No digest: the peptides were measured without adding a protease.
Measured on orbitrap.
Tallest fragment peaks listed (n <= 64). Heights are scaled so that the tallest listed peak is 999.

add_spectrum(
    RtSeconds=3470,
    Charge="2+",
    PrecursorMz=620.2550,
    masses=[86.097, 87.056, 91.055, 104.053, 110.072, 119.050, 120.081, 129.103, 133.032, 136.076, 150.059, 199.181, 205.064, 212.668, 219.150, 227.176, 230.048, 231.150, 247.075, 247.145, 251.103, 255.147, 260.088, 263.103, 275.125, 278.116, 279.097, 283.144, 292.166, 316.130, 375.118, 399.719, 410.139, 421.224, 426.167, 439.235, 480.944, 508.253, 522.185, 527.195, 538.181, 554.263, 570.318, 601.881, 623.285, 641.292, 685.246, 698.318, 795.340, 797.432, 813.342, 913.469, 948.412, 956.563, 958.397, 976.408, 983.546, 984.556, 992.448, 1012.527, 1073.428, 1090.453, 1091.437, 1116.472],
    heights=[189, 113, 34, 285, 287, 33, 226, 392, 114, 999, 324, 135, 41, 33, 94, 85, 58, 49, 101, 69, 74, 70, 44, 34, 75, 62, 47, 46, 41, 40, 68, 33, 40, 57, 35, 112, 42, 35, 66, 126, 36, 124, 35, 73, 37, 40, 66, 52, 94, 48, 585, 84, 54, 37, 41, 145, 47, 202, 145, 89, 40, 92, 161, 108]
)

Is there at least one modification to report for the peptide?
No reportable modification.

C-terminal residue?
Methionine (M)

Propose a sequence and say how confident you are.
KYFDSGDYNM
Match confidence: 99%
Other possibilities: nothing close

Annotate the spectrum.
[(87.06, "imm(N)"), (104.05, "imm(M)"), (120.08, "imm(F)"), (136.08, "imm(Y)"), (150.06, "y1"), (247.08, "y2-NH3"), (251.10, "int. DY-CO"), (260.09, "int. DSG"), (263.10, "int. FD"), (278.12, "int. YN"), (279.10, "int. DY"), (292.17, "b2"), (375.12, "int. DSGD"), (410.14, "y3-NH3"), (421.22, "b3-H2O"), (426.17, "int. YFD"), (439.24, "b3"), (554.26, "b4"), (623.29, "b5-H2O"), (641.29, "b5"), (698.32, "b6"), (795.34, "b7-H2O"), (813.34, "b7"), (948.41, "a8"), (958.40, "b8-H2O"), (976.41, "b8"), (1073.43, "b9-NH3"), (1090.45, "b9")]

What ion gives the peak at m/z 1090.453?
The ion b9 gives the peak at m/z 1090.453; it corresponds to the first 9 residues (KYFDSGDYN), charge 1+.

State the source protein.
Alpha-endosulfine (ENSA, O43768), residues 63 to 72 (shared; other genes: 1).

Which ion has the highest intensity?
Peak at m/z 136.076, assigned imm(Y): the immonium ion of tyrosine.

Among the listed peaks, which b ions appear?
b2, b3, b4, b5, b6, b7, b8 and b9.